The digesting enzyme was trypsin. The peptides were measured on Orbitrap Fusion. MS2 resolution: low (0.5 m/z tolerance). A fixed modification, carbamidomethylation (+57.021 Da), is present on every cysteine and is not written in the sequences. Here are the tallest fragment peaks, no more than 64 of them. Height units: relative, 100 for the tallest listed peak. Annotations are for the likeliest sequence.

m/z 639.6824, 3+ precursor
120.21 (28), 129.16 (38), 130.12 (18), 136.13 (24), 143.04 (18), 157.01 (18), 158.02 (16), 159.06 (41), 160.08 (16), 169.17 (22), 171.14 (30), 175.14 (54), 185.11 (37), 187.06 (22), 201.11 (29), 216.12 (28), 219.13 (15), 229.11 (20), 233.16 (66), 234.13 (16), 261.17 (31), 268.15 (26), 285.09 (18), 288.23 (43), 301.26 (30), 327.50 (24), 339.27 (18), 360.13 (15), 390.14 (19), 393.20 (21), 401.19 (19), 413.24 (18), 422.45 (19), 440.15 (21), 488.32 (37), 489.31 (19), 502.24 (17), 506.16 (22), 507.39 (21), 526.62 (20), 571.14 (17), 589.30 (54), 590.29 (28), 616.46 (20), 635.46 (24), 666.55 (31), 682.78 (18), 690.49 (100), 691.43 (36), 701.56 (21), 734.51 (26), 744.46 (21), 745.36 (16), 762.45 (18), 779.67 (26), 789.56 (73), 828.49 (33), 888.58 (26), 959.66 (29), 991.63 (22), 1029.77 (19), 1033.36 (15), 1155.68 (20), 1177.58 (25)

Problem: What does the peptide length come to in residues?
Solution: Number of residues: 18.

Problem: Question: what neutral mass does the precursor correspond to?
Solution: 1916.025 Da, the result of (m/z minus 1.00728) times 3.

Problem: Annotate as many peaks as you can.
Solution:
- 175.14: y1
- 288.23: y2
- 488.32: y4
- 589.30: y5
- 690.49: y6
- 789.56: y7
- 888.58: y8
- 959.66: y9
- 1155.68: y11
- 261.17: b2
- 762.45: b7
- 744.46: b7-18
- 233.16: a2
- 120.21: imm(F)
- 590.29: y5 M+1
- 691.43: y6 M+1

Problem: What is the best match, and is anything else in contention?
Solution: FILDDASPVAVVTTAELR (confident)